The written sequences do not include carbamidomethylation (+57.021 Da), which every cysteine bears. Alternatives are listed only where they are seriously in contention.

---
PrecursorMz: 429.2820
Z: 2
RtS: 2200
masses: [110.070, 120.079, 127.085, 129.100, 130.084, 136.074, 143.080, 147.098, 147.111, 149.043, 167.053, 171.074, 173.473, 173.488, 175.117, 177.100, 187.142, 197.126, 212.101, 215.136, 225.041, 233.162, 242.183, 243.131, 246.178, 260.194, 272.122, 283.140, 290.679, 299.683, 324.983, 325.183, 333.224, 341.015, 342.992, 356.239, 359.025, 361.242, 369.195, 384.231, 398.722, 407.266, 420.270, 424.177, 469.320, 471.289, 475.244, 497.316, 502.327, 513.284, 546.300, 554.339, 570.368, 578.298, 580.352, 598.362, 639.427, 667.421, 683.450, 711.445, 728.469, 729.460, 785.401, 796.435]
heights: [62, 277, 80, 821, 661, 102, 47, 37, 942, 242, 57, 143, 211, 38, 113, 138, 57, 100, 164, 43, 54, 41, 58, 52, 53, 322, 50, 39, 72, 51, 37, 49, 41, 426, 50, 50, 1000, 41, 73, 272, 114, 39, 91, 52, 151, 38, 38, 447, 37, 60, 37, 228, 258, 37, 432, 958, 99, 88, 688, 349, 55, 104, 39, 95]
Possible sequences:
1. RGLGLTLK [0.90]
PTMs: none
Chemical formula: C38H72N12O10
Calculated mass: 856.5494 Da
Precursor mass error: +0.0 ppm
Matched intensity: 59%
Cleavages seen: 4 of 7
Protein: Cap-specific mRNA (nucleoside-2'-O-)-methyltransferase 1 (H4Q32_015531, A0ABQ8LIR1)
Ions assigned: b6 (598.362); y1 (147.111); y1-H2O (129.100); a7 (683.450); y1-NH3 (130.084); b5 (497.316); b6-H2O (580.352); b7 (711.445); y2 (260.194); b4 (384.231); a6 (570.368); a5 (469.320); internal LT-H2O (197.126); precursor-H2O 2+ (420.270); b6-H2O 2+ (290.679); y2-H2O (242.183); internal LT-CO (187.142); b6 2+ (299.683); a4 (356.239); internal LT (215.136); y3 (361.242)

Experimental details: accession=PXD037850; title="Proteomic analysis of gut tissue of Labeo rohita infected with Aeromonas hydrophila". Source organism: Labeo rohita. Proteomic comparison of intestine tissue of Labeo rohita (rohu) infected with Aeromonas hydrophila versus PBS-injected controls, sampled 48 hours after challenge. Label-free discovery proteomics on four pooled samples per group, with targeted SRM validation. Sample details: material: intestine tissue; treatment: vehicle (PBS injection); time: 48 hours post infection. Proteolysis: trypsin. Spectra were recorded on Orbitrap Fusion using HCD fragmentation.